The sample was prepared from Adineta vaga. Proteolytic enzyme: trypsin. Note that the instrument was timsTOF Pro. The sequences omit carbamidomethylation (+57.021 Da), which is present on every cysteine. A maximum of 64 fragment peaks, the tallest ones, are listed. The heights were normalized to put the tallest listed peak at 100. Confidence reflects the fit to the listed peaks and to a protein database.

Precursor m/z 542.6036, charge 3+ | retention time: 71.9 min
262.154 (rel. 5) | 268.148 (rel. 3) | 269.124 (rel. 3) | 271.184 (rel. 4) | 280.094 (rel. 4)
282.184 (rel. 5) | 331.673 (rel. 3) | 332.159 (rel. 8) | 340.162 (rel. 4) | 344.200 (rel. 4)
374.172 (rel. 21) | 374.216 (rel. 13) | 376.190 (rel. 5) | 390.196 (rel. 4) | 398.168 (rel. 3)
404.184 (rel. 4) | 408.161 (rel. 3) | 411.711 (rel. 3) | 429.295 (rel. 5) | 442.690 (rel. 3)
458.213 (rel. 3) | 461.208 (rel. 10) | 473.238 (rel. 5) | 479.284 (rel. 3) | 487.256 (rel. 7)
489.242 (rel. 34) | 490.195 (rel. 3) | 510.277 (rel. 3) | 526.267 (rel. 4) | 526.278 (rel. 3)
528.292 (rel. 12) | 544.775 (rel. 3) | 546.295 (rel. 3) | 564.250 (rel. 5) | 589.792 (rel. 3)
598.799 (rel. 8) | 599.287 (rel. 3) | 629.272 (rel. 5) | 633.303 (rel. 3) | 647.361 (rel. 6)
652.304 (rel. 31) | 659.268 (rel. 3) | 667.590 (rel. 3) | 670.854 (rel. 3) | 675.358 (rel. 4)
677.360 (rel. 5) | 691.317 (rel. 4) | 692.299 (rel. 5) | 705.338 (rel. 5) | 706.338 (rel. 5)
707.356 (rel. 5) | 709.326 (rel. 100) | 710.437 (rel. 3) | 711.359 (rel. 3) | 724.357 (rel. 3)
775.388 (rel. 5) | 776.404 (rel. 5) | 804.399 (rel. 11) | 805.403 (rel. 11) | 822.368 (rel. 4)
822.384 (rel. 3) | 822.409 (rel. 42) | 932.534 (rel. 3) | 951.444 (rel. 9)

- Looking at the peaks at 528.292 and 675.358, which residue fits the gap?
  Gap: 147.066 | Match: phenylalanine (F) | Residue mass: 147.068

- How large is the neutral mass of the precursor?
  Multiplying (m/z − 1.00728) by 3 gives a neutral mass of 1624.789 Da.

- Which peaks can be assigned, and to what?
  y3 +AQR = 374.216, y4 +D = 489.242, y5 +Y = 652.304, y6 +G = 709.326, y7 +I = 822.409, y7²⁺ = 411.711, y8 +E = 951.444, b3 +VLM = 344.200, b5 +SP = 528.292, b6 +F = 675.358, b7 +E = 804.399, y6-H2O = 691.317, y6-NH3 = 692.299, y11-NH3²⁺ = 633.303, b5-H2O = 510.277, a6 = 647.361, a7 = 776.404, SPF internal = 332.159, PFE internal = 374.172, PFEI internal = 487.256, b7 M+1 = 805.403

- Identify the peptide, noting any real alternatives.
  1. VLMSPFEIGYDAQR (0.99)

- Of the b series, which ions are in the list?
  b3, b5, b6 and b7.

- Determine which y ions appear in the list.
  y3, y4, y5, y6, y7 and y8.

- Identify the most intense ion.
  The peak at m/z 709.326 is the ion y6, which here means the last 6 residues (GYDAQR), charge 1+.